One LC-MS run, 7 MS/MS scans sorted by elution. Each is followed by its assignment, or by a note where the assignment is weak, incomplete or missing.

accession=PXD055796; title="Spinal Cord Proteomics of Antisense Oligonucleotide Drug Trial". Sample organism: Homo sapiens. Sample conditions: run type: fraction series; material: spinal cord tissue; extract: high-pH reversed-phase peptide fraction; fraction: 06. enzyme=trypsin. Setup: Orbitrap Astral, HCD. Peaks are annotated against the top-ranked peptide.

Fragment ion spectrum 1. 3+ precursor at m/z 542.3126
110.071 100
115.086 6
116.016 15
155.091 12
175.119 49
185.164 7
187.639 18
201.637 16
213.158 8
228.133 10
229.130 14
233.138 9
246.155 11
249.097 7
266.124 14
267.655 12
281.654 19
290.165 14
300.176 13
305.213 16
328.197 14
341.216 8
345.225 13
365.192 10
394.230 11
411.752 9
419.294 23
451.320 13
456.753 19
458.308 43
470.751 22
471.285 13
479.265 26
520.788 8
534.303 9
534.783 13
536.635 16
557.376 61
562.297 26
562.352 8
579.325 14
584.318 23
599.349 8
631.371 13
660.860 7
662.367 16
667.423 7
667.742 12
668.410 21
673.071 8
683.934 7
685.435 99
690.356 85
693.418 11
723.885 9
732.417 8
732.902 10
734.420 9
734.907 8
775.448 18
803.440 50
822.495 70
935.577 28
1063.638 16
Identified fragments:
| m/z | ion |
|---|---|
| 110.071 | immonium H |
| 175.119 | y1 |
| 185.164 | int. VI-CO |
| 213.158 | int. VI |
| 228.133 | int. QV |
| 229.130 | y2-NH3 |
| 246.155 | y2 |
| 266.124 | int. HQ |
| 305.213 | intact tag |
| 328.197 | y3-NH3 |
| 341.216 | int. QVI |
| 345.225 | y3 |
| 365.192 | int. HQV |
| 411.752 | y7++ |
| 458.308 | y4 |
| 470.751 | b5++ |
| 534.303 | a2 |
| 534.783 | b6++ |
| 536.635 | p-NH3+++ |
| 557.376 | y5 |
| 562.297 | b2 |
| 584.318 | b7++ |
| 662.367 | a3 |
| 668.410 | y6-NH3 |
| 685.435 | y6 |
| 690.356 | b3 |
| 775.448 | a4 |
| 803.440 | b4 |
| 822.495 | y7 |
| 935.577 | y8 |
| 1063.638 | y9 |
Putative peptide: [TMTpro]-PC[Carbamidomethyl]QLHQVIVAR
Assignment confidence: 99%
Alternatives: none close

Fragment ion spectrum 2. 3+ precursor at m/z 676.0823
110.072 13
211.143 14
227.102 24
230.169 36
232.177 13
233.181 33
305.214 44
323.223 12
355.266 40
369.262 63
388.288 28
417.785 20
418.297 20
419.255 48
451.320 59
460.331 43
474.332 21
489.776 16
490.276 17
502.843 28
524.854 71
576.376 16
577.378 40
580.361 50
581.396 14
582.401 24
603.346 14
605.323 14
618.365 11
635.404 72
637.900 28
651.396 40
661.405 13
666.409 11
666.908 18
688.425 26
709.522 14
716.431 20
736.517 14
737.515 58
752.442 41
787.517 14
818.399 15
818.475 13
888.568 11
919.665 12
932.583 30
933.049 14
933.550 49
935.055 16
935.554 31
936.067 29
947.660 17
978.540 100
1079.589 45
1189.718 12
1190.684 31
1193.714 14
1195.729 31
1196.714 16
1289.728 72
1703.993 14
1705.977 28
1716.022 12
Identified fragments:
| m/z | ion |
|---|---|
| 211.143 | int. PI |
| 227.102 | int. PE |
| 305.214 | intact tag |
| 369.262 | b1++ |
| 417.785 | b2++ |
| 451.320 | y1 |
| 474.332 | b3++ |
| 489.776 | y6++ |
| 490.276 | y6++ iso1 |
| 524.854 | b4++ |
| 580.361 | y2 |
| 637.900 | b6++ |
| 651.396 | y3 |
| 688.425 | b7++ |
| 709.522 | a1 |
| 737.515 | b1 |
| 752.442 | y4 |
| 919.665 | a3 |
| 947.660 | b3 |
| 978.540 | y6 |
| 1079.589 | y7 |
| 1289.728 | y9 |
Putative peptide: [TMTpro]-K[TMTpro]PITPETAEK[TMTpro]
Assignment confidence: 99%
Alternatives: none close

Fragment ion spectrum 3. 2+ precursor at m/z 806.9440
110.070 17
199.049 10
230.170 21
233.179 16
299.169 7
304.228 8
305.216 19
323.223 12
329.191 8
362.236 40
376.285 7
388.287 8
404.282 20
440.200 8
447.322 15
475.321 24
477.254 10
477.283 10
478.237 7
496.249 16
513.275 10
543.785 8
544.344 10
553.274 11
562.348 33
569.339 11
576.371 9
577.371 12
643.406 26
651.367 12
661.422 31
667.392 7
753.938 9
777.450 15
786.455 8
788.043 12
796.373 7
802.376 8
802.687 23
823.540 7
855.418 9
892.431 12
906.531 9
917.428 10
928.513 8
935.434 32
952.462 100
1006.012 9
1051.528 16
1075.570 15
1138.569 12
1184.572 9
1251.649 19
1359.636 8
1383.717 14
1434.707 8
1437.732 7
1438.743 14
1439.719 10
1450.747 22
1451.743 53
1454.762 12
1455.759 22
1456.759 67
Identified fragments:
| m/z | ion |
|---|---|
| 305.216 | intact tag |
| 329.191 | y3 |
| 362.236 | b1 |
| 447.322 | a2 |
| 475.321 | b2 |
| 496.249 | y5-NH3 |
| 513.275 | y5 |
| 544.344 | b3-H2O |
| 553.274 | y6-NH3 |
| 562.348 | b3 |
| 643.406 | b4-H2O |
| 661.422 | b4 |
| 855.418 | y9 |
| 935.434 | y10-NH3 |
| 952.462 | y10 |
| 1051.528 | y11 |
| 1138.569 | y12 |
| 1251.649 | y13 |
| 1438.743 | b13 |
Putative peptide: [TMTpro]-GISVPGPMGPSGPR
Assignment confidence: 99%
Alternatives: none close

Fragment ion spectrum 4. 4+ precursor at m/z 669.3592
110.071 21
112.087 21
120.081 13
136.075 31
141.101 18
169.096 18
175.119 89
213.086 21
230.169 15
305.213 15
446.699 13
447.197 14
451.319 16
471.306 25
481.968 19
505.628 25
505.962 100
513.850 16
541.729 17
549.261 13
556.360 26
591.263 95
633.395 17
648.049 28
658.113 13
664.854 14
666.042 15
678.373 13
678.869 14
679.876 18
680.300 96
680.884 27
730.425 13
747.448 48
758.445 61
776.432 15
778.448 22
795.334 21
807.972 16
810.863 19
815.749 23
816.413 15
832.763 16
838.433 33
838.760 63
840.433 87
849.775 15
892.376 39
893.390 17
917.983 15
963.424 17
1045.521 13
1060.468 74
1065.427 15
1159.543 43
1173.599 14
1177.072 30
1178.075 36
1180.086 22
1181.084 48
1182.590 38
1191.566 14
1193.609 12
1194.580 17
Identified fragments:
| m/z | ion |
|---|---|
| 112.087 | immonium R-NH3 |
| 120.081 | immonium F |
| 175.119 | y1 |
| 305.213 | intact tag |
| 446.699 | y8++ |
| 447.197 | y8++ iso1 |
| 471.306 | b3++ |
| 549.261 | y5 |
| 556.360 | b5++ |
| 633.395 | b7++ |
| 664.854 | p-H2O++++ |
| 680.300 | y6 |
| 758.445 | b9++ |
| 795.334 | y7 |
| 807.972 | b10++ |
| 810.863 | y16++ |
| 892.376 | y8 |
| 963.424 | y9 |
| 1060.468 | y10 |
| 1159.543 | y11 |
Putative peptide: [TMTpro]-K[TMTpro]GFIGPGIDVPAPDMSTGER + a sodium ion in place of a proton (+21.982 Da) (site open)
Assignment confidence: 90%
Alternatives: none close

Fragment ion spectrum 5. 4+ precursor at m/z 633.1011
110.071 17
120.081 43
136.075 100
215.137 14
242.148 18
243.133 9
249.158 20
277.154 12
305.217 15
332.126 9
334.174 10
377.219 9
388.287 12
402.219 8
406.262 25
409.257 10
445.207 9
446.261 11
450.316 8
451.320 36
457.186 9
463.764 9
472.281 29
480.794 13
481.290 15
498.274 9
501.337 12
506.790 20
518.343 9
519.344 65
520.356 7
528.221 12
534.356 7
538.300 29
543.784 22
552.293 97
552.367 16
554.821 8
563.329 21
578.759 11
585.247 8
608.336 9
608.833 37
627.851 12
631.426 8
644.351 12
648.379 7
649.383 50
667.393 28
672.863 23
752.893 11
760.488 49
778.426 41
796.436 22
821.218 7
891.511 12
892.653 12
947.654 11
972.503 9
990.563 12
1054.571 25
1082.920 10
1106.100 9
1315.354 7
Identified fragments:
| m/z | ion |
|---|---|
| 136.075 | immonium Y |
| 215.137 | int. LE-CO |
| 242.148 | int. LQ |
| 243.133 | int. LE |
| 249.158 | int. IY-CO |
| 277.154 | int. IY |
| 305.217 | intact tag |
| 334.174 | int. GIY |
| 406.262 | b1 |
| 446.261 | y5-H2O++ |
| 451.320 | y1 |
| 501.337 | b2-H2O |
| 519.344 | b2 |
| 534.356 | y2-H2O |
| 552.367 | y2 |
| 649.383 | y3-H2O |
| 667.393 | y3 |
| 760.488 | b4 |
| 778.426 | y4-H2O |
| 796.436 | y4 |
| 891.511 | y5-H2O |
| 1054.571 | y6-H2O |
Putative peptide: [TMTpro]-TLLQGS[Dehydrated]GC[Carbamidomethyl]LAGIYLEDTK[TMTpro]
Assignment confidence: 35%
Alternatives: none close

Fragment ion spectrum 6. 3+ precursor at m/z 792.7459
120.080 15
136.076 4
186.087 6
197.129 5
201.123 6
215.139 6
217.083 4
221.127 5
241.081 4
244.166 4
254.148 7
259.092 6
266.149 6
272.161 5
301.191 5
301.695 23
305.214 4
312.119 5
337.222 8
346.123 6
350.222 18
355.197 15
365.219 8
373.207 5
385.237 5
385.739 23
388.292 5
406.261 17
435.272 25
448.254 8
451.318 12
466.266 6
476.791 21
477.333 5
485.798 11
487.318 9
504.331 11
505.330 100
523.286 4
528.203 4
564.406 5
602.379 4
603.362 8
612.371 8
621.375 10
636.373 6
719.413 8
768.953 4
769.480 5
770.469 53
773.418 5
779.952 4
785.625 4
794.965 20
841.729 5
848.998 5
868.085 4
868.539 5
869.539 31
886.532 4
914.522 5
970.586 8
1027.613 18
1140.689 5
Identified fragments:
| m/z | ion |
|---|---|
| 120.080 | immonium F |
| 254.148 | int. VPG |
| 266.149 | int. PPA |
| 305.214 | intact tag |
| 346.123 | int. SEE |
| 355.197 | int. PGVT |
| 365.219 | int. VPPA |
| 406.261 | b1 |
| 477.333 | a2 |
| 487.318 | b2-H2O |
| 505.330 | b2 |
| 602.379 | b3 |
| 770.469 | b5 |
| 869.539 | b6 |
Putative peptide: [TMTpro]-TVPPAVPGVTFLSGGQSEEEA
Assignment confidence: 90%
Alternatives: none close

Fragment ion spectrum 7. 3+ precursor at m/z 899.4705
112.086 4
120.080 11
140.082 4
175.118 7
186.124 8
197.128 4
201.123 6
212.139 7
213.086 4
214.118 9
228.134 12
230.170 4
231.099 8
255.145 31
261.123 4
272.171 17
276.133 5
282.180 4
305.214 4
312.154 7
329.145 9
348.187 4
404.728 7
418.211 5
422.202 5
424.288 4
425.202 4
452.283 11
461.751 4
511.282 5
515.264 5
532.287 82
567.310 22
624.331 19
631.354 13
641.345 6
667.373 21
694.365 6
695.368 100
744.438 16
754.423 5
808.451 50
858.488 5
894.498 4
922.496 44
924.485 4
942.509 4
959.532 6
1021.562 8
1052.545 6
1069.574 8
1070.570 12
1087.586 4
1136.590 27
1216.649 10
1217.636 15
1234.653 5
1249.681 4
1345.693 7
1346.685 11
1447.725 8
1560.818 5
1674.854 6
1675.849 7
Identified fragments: none made
Putative peptide: no confident match